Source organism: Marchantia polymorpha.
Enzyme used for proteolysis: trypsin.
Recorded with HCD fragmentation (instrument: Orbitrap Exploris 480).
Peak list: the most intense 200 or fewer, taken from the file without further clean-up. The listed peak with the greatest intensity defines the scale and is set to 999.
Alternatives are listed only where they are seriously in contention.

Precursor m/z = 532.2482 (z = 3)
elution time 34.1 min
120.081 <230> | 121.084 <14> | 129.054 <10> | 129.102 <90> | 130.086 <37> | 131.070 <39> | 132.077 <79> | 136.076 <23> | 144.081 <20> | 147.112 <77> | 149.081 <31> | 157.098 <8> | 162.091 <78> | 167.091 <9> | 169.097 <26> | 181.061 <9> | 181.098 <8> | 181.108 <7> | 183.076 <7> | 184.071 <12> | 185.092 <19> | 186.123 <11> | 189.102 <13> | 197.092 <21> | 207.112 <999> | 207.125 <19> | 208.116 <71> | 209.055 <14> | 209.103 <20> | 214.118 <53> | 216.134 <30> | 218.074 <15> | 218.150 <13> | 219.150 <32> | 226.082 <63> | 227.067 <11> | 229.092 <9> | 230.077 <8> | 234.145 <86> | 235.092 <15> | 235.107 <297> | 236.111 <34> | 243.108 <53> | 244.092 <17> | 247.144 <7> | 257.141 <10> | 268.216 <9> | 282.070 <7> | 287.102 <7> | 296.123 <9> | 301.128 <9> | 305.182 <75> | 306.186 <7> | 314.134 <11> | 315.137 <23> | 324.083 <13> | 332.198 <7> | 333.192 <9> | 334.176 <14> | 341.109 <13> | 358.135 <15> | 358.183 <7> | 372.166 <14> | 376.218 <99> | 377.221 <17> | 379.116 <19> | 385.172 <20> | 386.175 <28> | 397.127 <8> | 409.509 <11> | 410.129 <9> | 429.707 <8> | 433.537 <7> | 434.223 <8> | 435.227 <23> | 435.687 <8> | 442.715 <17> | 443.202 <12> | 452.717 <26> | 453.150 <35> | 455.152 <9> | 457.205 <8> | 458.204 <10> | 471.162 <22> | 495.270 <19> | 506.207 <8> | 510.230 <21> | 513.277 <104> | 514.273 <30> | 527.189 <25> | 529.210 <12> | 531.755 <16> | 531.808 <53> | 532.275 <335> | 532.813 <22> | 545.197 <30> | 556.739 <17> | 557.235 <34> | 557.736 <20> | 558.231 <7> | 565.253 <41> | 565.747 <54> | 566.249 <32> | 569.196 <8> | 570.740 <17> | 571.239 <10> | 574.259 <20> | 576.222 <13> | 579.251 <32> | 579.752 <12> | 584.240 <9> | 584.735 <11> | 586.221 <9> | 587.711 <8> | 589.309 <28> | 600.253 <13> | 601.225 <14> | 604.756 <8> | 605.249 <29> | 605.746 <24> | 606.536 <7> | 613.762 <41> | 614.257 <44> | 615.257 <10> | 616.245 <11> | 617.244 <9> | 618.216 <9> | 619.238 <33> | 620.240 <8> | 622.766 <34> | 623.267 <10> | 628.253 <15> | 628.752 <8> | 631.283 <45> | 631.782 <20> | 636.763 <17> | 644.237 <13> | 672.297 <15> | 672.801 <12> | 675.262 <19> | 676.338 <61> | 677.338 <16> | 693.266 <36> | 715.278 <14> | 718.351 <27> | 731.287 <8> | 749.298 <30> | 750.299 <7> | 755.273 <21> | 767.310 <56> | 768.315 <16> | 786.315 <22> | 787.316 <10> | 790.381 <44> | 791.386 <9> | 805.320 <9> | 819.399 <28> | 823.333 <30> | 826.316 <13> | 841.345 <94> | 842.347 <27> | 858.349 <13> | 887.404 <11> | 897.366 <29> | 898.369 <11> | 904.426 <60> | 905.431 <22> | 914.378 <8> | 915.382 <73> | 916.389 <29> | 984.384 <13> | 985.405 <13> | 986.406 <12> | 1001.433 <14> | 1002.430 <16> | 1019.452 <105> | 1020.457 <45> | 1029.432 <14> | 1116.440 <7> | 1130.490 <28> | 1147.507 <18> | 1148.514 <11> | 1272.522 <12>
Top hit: SFVNQDNNYHAASK (0.90)
Chemical formula: C68H99N21O24; Monoisotopic mass: 1593.7172 Da; Error: +3.5 ppm; Share of listed intensity explained: 56%; Backbone bonds with an ion: 12 of 13; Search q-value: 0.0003; From protein: Aminotransferase class V domain-containing protein (AXG93_2396s1050, A0A176VD07); Location: 414-427; Residues the ladder does not order: S1-F2
Interpreted peaks:
m/z 147.11: y1
m/z 234.15: y2
m/z 305.18: y3
m/z 376.22: y4
m/z 513.28: y5
m/z 257.14: y5^2
m/z 676.34: y6
m/z 790.38: y7
m/z 904.43: y8
m/z 452.72: y8^2
m/z 1019.45: y9
m/z 510.23: y9^2
m/z 1147.51: y10
m/z 574.26: y10^2
m/z 631.28: y11^2
m/z 235.11: b2
m/z 334.18: b3
m/z 129.10: y1-18
m/z 130.09: y1-17
m/z 216.13: y2-18
m/z 495.27: y5-18
m/z 887.40: y8-17
m/z 1001.43: y9-18
m/z 1002.43: y9-17
m/z 1130.49: y10-17
m/z 565.25: y10-18^2
m/z 565.75: y10-17^2
m/z 622.77: y11-17^2
m/z 672.30: b12-18^2
m/z 207.11: a2
m/z 181.11: internal HA-28
m/z 186.12: internal VN-28
m/z 209.10: internal HA
m/z 214.12: internal VN
m/z 219.15: internal FV-28
m/z 229.09: internal NN
m/z 230.08: internal DN
m/z 243.11: internal NQ
m/z 244.09: internal QD
m/z 247.14: internal FV
m/z 301.13: internal YH
m/z 358.14: internal NQD
m/z 372.17: internal YHA
m/z 443.20: internal YHAA
m/z 457.21: internal VNQD
m/z 529.21: internal NNYH
m/z 120.08: immonium F
m/z 136.08: immonium Y
m/z 121.08: immonium F iso1
m/z 208.12: a2 iso1
m/z 236.11: b2 iso1
m/z 306.19: y3 iso1
m/z 377.22: y4 iso1
m/z 566.25: y10-17^2 iso1
m/z 623.27: y11-17^2 iso1
m/z 631.78: y11^2 iso1
m/z 672.80: b12-18^2 iso1
m/z 677.34: y6 iso1
m/z 791.39: y7 iso1
m/z 905.43: y8 iso1
m/z 1020.46: y9 iso1
m/z 1148.51: y10 iso1